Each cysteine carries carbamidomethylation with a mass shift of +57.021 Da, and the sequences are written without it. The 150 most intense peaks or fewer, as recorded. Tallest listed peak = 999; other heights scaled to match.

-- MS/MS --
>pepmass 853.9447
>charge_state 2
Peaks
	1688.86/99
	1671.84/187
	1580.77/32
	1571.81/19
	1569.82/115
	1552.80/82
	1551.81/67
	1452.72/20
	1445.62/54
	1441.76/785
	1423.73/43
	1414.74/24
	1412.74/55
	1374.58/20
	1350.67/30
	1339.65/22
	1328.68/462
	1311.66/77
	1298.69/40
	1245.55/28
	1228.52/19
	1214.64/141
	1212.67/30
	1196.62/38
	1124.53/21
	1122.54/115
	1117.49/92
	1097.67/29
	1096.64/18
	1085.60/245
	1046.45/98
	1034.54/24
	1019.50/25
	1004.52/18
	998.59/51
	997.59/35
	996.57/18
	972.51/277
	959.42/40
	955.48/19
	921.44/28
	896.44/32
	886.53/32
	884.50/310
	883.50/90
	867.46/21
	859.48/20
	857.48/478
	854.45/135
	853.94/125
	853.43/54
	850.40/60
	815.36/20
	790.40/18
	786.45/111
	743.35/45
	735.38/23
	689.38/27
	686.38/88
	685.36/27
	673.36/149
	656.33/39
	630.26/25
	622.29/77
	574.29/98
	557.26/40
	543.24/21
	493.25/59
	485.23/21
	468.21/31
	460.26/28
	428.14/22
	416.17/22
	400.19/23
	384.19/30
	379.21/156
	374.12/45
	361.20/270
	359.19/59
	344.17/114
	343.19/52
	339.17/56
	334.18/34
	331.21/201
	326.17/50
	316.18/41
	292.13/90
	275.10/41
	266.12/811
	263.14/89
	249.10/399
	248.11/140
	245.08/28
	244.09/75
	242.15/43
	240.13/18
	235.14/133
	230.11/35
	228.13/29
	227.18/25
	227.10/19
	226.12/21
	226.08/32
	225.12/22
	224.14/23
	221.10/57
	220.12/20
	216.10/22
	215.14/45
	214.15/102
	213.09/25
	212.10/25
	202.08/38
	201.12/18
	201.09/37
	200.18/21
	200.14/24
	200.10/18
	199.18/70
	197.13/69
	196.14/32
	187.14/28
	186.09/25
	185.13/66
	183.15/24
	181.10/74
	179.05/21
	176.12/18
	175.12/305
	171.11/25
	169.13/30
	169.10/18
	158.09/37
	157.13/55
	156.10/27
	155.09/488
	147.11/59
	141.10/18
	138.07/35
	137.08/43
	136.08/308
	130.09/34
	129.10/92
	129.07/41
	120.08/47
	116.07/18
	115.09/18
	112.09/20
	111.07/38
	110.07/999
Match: HQINELDAIVNEGVR (confidence 0.99)
Modified residues: none; Formula: C72H119N23O25; Theoretical neutral mass: 1705.8747 Da; Error: +0.1 ppm; Backbone bonds with an ion: 13 of 14; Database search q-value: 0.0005; Order not fixed by the main ion series: G13-V14
Assigned peaks:
immonium H: 110.07
immonium H iso1: 111.07
immonium R-NH3: 112.09
AI-CO internal: 157.13
y1-NH3: 158.09
y1: 175.12
y1 iso1: 176.12
AI internal: 185.13
IN-CO internal: 200.14
QI-CO internal: 214.15
NE-CO internal: 216.10
NE-H2O internal: 226.08
IN internal: 228.13
QI internal: 242.15
NE internal: 244.09
b2-H2O: 248.11
b2-NH3: 249.10
b2: 266.12
y3: 331.21
b3-H2O: 361.20
b3: 379.21
y4: 460.26
QINE internal: 485.23
b4: 493.25
y5-NH3: 557.26
y5: 574.29
b5: 622.29
y6: 673.36
b6: 735.38
y7: 786.45
b7: 850.40
p++: 853.94
y8: 857.48
b8: 921.44
y9-NH3: 955.48
y9: 972.51
y10: 1085.60
y11: 1214.64
y12-NH3: 1311.66
y12: 1328.68
y13: 1441.76
y14-H2O: 1551.81
y14-NH3: 1552.80
y14: 1569.82

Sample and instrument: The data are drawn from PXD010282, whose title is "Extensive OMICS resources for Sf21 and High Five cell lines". The study covers Spodoptera frugiperda and Trichoplusia ni. The sample: strain: Sf21; material: cells; extract: tryptic peptides, high pH reversed-phase prefractionated; method: MaxQuant Andromeda peak list, HCD FTMS. Proteins were cut into peptides with trypsin. Peaks come from MaxQuant's processed lists, in which most multiply charged fragments are given as 1+.